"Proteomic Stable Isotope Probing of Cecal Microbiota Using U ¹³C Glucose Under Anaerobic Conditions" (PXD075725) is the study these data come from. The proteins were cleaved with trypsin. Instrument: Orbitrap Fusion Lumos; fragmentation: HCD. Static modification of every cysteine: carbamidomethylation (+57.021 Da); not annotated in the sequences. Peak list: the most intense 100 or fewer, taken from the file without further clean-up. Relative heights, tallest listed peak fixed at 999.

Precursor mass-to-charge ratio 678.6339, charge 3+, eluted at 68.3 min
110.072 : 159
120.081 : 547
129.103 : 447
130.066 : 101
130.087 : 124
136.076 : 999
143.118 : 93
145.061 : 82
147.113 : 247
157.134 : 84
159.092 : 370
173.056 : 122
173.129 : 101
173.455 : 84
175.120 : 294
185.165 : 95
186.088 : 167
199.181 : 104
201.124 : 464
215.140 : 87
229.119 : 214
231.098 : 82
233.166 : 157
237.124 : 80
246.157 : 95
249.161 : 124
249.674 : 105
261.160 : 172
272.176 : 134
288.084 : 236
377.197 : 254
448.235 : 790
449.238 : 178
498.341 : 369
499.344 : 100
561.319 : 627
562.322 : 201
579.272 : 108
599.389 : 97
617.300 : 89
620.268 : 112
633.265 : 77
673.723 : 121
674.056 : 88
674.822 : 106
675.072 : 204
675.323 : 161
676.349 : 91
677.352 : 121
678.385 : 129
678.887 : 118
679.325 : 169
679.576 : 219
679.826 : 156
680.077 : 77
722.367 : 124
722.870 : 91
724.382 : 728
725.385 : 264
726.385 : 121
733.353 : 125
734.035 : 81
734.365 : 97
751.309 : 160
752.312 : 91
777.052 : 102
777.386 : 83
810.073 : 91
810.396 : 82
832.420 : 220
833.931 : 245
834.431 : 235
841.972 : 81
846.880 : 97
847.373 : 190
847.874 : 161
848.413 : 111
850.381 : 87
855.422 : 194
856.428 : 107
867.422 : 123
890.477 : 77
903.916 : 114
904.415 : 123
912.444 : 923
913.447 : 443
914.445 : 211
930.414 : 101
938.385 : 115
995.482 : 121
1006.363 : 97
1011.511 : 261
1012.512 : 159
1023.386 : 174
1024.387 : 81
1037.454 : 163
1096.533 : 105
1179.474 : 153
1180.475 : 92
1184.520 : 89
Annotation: [(175.12, "y1+"), (246.16, "y2+"), (377.20, "y3+"), (448.24, "y4+"), (561.32, "y5+"), (724.38, "y6+"), (855.42, "y7+"), (912.44, "y8+"), (1011.51, "y9+"), (186.09, "b2+"), (633.27, "b6+"), (1023.39, "b9+"), (1179.47, "b11+"), (1006.36, "b9-NH3+"), (201.12, "int EV-CO"), (229.12, "int EV"), (231.10, "int TE"), (120.08, "immonium F"), (136.08, "immonium Y"), (449.24, "y4+ M+1"), (562.32, "y5+ M+1"), (725.39, "y6+ M+1"), (726.39, "y6+ M+2"), (856.43, "y7+ M+1"), (913.45, "y8+ M+1"), (914.45, "y8+ M+2"), (1012.51, "y9+ M+1"), (1024.39, "b9+ M+1"), (1180.48, "b11+ M+1")]
Putative peptide: ANFNGECTEVGMYLAMAR
Match confidence: near certain, 99%
Modifications: only the fixed ones
Formula: C85H132N24O28S3
Monoisotopic mass: 2032.8805 Da
Precursor error: -0.3 ppm
Share of listed intensity explained: 48%
Bond coverage: 11 of 17
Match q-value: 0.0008
Measured neutral mass: 2032.880 Da